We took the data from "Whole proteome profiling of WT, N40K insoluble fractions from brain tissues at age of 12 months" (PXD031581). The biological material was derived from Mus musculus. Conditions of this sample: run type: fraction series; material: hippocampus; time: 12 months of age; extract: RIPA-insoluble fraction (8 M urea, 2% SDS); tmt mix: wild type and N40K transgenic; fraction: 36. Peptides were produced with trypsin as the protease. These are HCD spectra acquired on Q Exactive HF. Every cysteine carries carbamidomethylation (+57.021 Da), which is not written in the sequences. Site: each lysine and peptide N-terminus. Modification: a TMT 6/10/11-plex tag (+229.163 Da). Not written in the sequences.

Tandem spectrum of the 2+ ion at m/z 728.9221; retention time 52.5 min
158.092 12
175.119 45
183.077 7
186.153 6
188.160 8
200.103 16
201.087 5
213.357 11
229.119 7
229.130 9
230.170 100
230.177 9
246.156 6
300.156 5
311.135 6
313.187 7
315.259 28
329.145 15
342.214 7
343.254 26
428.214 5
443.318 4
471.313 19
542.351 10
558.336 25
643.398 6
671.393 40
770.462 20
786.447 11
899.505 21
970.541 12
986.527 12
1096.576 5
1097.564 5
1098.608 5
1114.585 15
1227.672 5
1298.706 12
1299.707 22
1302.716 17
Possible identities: {"IQAEVEAQLAR": "99%"}
Theoretical neutral mass: 1455.8248 Da
Precursor error: +3.3 ppm
Intensity explained: 85%
Cleavages seen: 10 of 10
Stretches of unproven order: none
Fragment assignments: 230.170 is cleaved tag, 175.119 is y(1), 671.393 is b(4), 315.259 is a(1), 343.254 is b(1), 558.336 is y(5), 899.505 is b(6), 770.462 is b(5), 471.313 is b(2), 200.103 is internal-QA, 329.145 is internal-QAE, 1114.585 is y(10), 970.541 is b(7), 158.092 is y(1)-17, 986.527 is y(9), 786.447 is y(7), 542.351 is b(3), 229.130 is y(2)-17, 229.119 is internal-EV, 342.214 is y(3)-17, 313.187 is internal-AQL, 183.077 is internal-AE-18, 311.135 is internal-QAE-18, 246.156 is y(2), 643.398 is a(4), 428.214 is internal-QAEV, 1096.576 is y(10)-18, 300.156 is internal-AEV, 1098.608 is b(8), 201.087 is internal-AE, 1097.564 is y(10)-17, 443.318 is a(2)